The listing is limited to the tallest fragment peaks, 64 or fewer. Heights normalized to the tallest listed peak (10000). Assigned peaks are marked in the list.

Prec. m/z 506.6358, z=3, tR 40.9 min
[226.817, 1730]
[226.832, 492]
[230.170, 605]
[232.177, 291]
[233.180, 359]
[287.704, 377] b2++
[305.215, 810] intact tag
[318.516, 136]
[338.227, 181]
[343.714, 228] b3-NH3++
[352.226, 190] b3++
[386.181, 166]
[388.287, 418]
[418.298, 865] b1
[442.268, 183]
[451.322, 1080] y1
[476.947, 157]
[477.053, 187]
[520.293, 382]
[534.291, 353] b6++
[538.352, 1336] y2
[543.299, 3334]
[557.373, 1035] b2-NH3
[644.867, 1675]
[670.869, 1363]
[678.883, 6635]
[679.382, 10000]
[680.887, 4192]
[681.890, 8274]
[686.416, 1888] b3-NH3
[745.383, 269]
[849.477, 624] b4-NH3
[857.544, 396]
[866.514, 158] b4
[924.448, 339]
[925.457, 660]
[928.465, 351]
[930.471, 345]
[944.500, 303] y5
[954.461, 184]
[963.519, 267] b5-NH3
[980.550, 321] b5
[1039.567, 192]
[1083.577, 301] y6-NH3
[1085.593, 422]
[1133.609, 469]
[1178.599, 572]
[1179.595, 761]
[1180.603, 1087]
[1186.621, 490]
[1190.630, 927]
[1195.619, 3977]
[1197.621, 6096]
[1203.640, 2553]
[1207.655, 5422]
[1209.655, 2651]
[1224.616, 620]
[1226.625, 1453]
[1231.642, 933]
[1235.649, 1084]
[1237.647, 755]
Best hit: (+304.21)-LREYNSK(+304.21) [90%]
Mods: a TMTpro tag on the N-terminus and a TMTpro tag on K7; Formula: C55[13C]14H114N14[15N]4O19; Calculated monoisotopic mass: 1516.8859 Da; Precursor mass error: -0.2 ppm; Intensity explained: 12%; Bonds covered: 6 of 6; Protein: Uncharacterized protein (Bd0161, Q6MRC7); Residues: 231-237; Species: Bdellovibrio bacteriovorus

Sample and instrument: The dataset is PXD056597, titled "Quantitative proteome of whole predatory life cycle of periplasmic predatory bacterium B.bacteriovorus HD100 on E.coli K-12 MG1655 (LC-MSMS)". Species of origin: Bdellovibrio bacteriovorus HD100. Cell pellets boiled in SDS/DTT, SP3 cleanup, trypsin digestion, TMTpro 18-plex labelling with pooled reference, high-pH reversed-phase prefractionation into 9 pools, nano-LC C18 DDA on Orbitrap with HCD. Digestion: trypsin. The experiment used Orbitrap Fusion Lumos as its mass spectrometer.